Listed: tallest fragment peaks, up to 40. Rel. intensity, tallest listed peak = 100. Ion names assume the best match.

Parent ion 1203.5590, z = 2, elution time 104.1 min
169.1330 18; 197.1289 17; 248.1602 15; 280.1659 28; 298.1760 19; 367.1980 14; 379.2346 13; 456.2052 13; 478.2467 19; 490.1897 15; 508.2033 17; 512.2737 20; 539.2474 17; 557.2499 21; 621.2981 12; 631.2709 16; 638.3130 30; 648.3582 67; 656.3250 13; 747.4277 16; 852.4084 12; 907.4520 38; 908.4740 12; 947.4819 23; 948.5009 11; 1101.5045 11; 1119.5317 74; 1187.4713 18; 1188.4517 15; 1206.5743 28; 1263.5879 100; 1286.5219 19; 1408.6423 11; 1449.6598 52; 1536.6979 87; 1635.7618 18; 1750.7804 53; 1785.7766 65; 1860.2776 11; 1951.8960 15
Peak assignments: int(PV-CO) at 169.1330, int(PV) at 197.1289, y2 at 248.1602, int(PVT-H2O) at 280.1659, int(PVT) at 298.1760, b5 at 456.2052, y4 at 478.2467, int(PVTVD) at 512.2737, b6-H2O at 539.2474, b6 at 557.2499, b7-H2O at 638.3130, y6 at 648.3582, b7 at 656.3250, y7 at 747.4277, b9-H2O at 852.4084, y8 at 907.4520, y10-H2O at 1101.5045, y10 at 1119.5317, y11 at 1206.5743, y12 at 1263.5879, y13 at 1449.6598, y14 at 1536.6979, y15 at 1635.7618, y16 at 1750.7804
Possible peptides:
1. GDSPVTVDVSWGSPDC[Carbamidomethyl]VGLTETK (high, 99%)
Molecular formula: C102H160N26O39S
Theoretical neutral mass: 2405.1057 Da
Precursor error: -0.9 ppm
Backbone bonds with an ion: 14 of 22
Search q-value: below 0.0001
Protein's organism: Homo sapiens
Neutral mass: 2405.103 Da
Order taken from the database: G1-V5, P14-D15, G18-L19, T20-E21, T22-K23

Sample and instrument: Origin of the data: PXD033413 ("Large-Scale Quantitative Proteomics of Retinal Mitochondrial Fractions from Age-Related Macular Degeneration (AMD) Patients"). Species sampled: Homo sapiens. Experimental condition: material: retinal pigment epithelium, organelle-enriched fraction; clinical group: early AMD (Minnesota Grading System stage 2). Cleaved with trypsin. Instrument for these spectra: Orbitrap Fusion Lumos.